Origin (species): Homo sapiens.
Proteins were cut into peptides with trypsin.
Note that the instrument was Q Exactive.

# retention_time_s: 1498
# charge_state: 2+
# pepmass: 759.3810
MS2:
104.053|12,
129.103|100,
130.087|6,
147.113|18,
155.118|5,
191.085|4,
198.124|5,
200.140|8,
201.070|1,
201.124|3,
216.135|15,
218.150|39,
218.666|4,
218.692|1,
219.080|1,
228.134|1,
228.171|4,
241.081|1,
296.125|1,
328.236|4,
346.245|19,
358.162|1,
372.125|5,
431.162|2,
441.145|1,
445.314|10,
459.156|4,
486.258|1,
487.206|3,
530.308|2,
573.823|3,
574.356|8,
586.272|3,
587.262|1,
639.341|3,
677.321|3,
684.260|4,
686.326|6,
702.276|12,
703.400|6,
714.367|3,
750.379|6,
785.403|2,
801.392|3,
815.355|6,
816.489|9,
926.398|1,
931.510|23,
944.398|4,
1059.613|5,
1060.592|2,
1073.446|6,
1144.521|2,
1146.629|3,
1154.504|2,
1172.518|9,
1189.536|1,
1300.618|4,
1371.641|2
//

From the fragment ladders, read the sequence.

The uncharged mass of the precursor at m/z 759.3810 (2+) is 1516.747 Da.

The y series is read from the C-terminus and starts from water plus a proton (19.018):
y1 147.113: +128.095 = K
y2 218.150: +71.037 = A
y3 346.245: +128.095 = K
y4 445.314: +99.069 = V
y5 574.356: +129.042 = E
y6 703.400: +129.044 = E
y7 816.489: +113.089 = L/I
y8 931.510: +115.021 = D
y9 1059.613: +128.103 = K
y10 1146.629: +87.016 = S
Gap from the last y ion to MH+: 371.13 = a gap, not read here

The b ladder begins at 1.007 (a proton) and is read from the N-terminus:
b 241.081: +240.074 = a gap, not read here
b 372.125: +131.044 = M
b 459.156: +87.031 = S
b 702.276: +243.120 = perhaps D + K, or G + W, or R + S (order unknown)
b 815.355: +113.079 = L/I
b 944.398: +129.043 = E
b 1073.446: +129.048 = E
b 1172.518: +99.072 = V
b 1300.618: +128.100 = K
b 1371.641: +71.023 = A
Taking water and the last b ion from MH+ leaves 128.10 = K

Combined: [240.074 Da]MSKDLEEVKAK. These steps give only the mass of each gap. I and L are not distinguished.

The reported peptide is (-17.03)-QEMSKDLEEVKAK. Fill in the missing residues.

- (-17.03)-QE: calculated 240.075, observed 240.074
The peptide's calculated mass is 1516.744 Da.

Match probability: 99%
Peak labels:
* 129.103 = y1-H2O
* 218.150 = y2
* 931.510 = y8
* 346.245 = y3
* 147.113 = y1
* 216.135 = internal SK
* 702.276 = b6
* 104.053 = M immonium
* 445.314 = y4
* 816.489 = y7
* 1172.518 = b10
* 200.140 = y2-H2O
* 574.356 = y5
* 686.326 = b12^2+
* 130.087 = y1-NH3
* 703.400 = y6
* 815.355 = b7
* 750.379 = precursor-H2O^2+
* 1073.446 = b9
* 372.125 = b3
* 1059.613 = y9
* 198.124 = internal SK-H2O
* 1300.618 = b11
* 944.398 = b8
* 228.171 = internal VK
* 328.236 = y3-H2O
* 191.085 = internal MS-CO
* 684.260 = b6-H2O
* 459.156 = b4
* 677.321 = b12-H2O^2+
* 487.206 = internal DLEE
* 1146.629 = y10
* 639.341 = y11^2+
* 201.124 = y2-NH3
* 573.823 = y10^2+
* 530.308 = y9^2+
* 1144.521 = a10
* 431.162 = a4
* 1154.504 = b10-H2O
* 1371.641 = b12
* 219.080 = internal MS
* 358.162 = internal DLE
* 441.145 = b4-H2O
* 201.070 = internal MS-H2O
* 926.398 = b8-H2O
* 241.081 = b2
* 486.258 = internal KDLE